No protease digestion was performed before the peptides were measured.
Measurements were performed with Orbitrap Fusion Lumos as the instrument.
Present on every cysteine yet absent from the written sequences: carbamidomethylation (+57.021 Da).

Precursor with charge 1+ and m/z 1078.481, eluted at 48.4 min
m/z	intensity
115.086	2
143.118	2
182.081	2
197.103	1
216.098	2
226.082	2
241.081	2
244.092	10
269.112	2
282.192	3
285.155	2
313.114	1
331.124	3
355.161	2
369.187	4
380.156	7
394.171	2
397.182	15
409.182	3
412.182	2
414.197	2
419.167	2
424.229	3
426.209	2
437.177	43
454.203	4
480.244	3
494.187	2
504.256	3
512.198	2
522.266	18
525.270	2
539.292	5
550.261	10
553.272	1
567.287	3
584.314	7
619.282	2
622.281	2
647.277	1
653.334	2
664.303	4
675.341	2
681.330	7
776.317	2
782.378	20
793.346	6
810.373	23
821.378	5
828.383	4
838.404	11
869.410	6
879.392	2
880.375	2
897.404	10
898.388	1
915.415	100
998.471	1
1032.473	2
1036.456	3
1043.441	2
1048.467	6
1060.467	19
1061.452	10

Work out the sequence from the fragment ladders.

In neutral form, the 1+ precursor at m/z 1078.481 has a mass of 1077.474 Da.

y ladder as read from the C-terminus, with water plus a proton (19.018) as the base:
y1 182.081: +163.063 = Y
y2 269.112: +87.031 = S
y4 512.198: +243.086 = a mass that would fit D + Q, or E + N, or G + W
y 838.404: +326.206 = an unread stretch
The gap from the last y ion to the whole peptide (MH+) is 240.08, which corresponds to an unread stretch

b series, N-terminal end first, starting from the mass of a proton (1.007):
b 241.081: +240.074 = an unread stretch
b 397.182: +156.101 = R
b 454.203: +57.021 = G
b 567.287: +113.084 = L/I
b 681.330: +114.043 = N
b 810.373: +129.043 = E
b 897.404: +87.031 = S
Remaining mass between the last b ion and MH+ - H2O: 163.07 = Y

Reading, N- to C-terminus: [gap 240.074]RGLNESY (unresolved stretches are given as masses). L = Leu or Ile.

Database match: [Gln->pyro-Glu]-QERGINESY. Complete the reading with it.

The gap of 240.074 is [Gln->pyro-Glu]-QE, calculated 240.075.
Calculated mass 1077.473 Da; observed 1077.474 Da.

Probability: 99%
Identified fragments:
- y1, 182.08
- int(NE-CO), 216.10
- int(NE-H2O), 226.08
- b2, 241.08
- int(NE), 244.09
- y2, 269.11
- int(GIN), 285.16
- int(NES-H2O), 313.11
- int(NES), 331.12
- a3, 369.19
- b3, 397.18
- int(GINE), 414.20
- a4, 426.21
- b4-NH3, 437.18
- b4, 454.20
- y4-H2O, 494.19
- y4, 512.20
- a5, 539.29
- b5-NH3, 550.26
- b5, 567.29
- a6, 653.33
- b6-NH3, 664.30
- b6, 681.33
- a7, 782.38
- b7-NH3, 793.35
- b7, 810.37
- y7-NH3, 821.38
- y7, 838.40
- a8, 869.41
- b8-H2O, 879.39
- b8-NH3, 880.38
- b8, 897.40
- prec-H2O, 1060.47
- prec-NH3, 1061.45